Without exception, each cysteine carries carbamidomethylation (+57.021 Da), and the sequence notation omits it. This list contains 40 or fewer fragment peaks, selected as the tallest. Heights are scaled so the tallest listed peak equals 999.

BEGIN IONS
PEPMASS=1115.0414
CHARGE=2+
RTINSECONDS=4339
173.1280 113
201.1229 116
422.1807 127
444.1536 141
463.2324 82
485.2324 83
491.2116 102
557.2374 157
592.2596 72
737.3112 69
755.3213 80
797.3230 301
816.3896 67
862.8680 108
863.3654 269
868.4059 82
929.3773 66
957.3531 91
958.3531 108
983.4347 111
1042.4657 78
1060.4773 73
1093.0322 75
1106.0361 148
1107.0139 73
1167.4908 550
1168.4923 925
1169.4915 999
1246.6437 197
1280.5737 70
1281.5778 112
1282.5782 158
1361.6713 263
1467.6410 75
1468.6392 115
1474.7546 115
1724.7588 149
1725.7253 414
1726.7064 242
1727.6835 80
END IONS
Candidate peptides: {"TPYETYLN[Deamidated]GLDKQEIANMK": "90%"}
Modifications: deamidation on N8; Calculated monoisotopic mass: 2228.0671 Da; Observed mass: 2228.068 Da; Residues the ladder does not order: T1-E4, G9-I15, A16-K19
Peak assignments: 463.2324 [y4] | 491.2116 [b4] | 592.2596 [b5] | 737.3112 [b6-H2O] | 755.3213 [b6] | 816.3896 [y7-NH3] | 868.4059 [b7] | 983.4347 [b8] | 1106.0361 [precursor-H2O++] | 1246.6437 [y11] | 1361.6713 [y12] | 1474.7546 [y13]

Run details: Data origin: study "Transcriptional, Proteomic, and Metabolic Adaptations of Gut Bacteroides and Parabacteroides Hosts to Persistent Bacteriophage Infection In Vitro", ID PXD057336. Digestion protease: trypsin. The peptide ions were fragmented by HCD; the mass spectrometer was Orbitrap Exploris 480.